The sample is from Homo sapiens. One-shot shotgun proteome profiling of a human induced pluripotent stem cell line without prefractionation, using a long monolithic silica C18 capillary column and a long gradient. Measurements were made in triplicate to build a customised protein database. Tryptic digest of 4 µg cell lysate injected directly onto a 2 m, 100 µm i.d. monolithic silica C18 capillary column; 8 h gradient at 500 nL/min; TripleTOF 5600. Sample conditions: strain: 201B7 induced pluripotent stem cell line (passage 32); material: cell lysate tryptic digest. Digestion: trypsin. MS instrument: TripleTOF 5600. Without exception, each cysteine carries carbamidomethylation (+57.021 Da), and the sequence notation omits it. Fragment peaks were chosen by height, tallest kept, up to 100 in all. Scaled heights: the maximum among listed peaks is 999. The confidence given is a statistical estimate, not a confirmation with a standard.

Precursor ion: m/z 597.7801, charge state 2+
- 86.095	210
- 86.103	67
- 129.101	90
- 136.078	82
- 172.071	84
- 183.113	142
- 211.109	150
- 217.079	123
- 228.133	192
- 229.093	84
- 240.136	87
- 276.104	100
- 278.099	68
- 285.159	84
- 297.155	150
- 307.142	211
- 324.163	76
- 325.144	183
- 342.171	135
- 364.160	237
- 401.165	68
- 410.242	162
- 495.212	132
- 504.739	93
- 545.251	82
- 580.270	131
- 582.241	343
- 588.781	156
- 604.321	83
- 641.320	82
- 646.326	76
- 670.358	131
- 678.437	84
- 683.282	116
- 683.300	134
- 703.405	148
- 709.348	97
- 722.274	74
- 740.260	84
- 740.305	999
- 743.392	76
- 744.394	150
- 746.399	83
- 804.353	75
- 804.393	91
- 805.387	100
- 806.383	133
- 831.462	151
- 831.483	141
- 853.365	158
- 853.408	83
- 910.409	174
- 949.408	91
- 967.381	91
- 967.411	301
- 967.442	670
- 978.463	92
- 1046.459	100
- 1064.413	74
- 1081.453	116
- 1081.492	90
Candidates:
- LNGGLGTSMGCK (almost certain)
Error: -6.4 ppm | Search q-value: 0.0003 | Organism: Homo sapiens | Neutral mass: 1193.546 Da | Residues whose order the peaks leave open: C11-K12
Assigned peaks: 740.305 y7, 967.442 y10, 582.241 y5, 364.160 y3, 307.142 y2, 86.095 imm. L/I, 228.133 b2, 910.409 y9, 588.781 parent-H2O(2+), 211.109 b2-NH3, 342.171 b4, 495.212 y4, 683.282 y6, 949.408 y10-H2O, 129.101 y1-H2O, 1081.492 y11, 285.159 b3, 172.071 int. NG, 229.093 int. NGG, 324.163 b4-H2O